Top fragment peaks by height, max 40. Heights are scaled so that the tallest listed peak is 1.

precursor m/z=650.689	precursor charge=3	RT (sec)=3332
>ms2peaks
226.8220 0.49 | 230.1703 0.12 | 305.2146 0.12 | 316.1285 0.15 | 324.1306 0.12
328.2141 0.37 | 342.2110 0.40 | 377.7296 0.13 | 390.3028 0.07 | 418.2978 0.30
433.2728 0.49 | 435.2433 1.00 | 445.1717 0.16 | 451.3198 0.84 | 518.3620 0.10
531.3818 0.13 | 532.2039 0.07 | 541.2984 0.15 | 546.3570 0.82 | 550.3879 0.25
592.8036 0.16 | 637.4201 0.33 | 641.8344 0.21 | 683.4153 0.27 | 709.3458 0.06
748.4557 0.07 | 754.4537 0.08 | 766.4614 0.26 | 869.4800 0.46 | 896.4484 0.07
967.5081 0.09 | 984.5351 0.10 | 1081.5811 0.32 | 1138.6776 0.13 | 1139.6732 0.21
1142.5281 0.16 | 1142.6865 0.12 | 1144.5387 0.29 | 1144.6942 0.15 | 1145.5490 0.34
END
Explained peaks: y1 (451.3198), y2 (550.3879), y3 (637.4201), y4 (766.4614), y5 (984.5351), y6 (1081.5811), y6^2 (541.2984), b1 (433.2728), b2 (546.3570), b3 (683.4153), b3^2 (342.2110), b4 (754.4537), b4^2 (377.7296), b5 (869.4800), b5^2 (435.2433), b7^2 (592.8036), y4-H2O (748.4557), y5-NH3 (967.5081), a2 (518.3620), int PW[Dioxidation] (316.1285), int HAD (324.1306), int PW[Dioxidation]E (445.1717), int PW[Dioxidation]ES (532.2039), tag ion (305.2146)
Candidate: [TMTpro]-QLHADPW[Dioxidation]ESVK[TMTpro]
Estimated probability: 0.90
PTMs: a TMTpro tag on the N-terminus, dioxidation on W7 and a TMTpro tag on K11; Monoisotopic mass: 1949.0504 Da; Bond coverage: 10 of 10; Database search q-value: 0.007; From protein: Small ribosomal subunit protein bS1 (rpsA, Q6MP05); Species: Bdellovibrio bacteriovorus; Precursor neutral mass: 1949.045 Da

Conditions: enzyme=trypsin. Spectrometer: Orbitrap Fusion Lumos.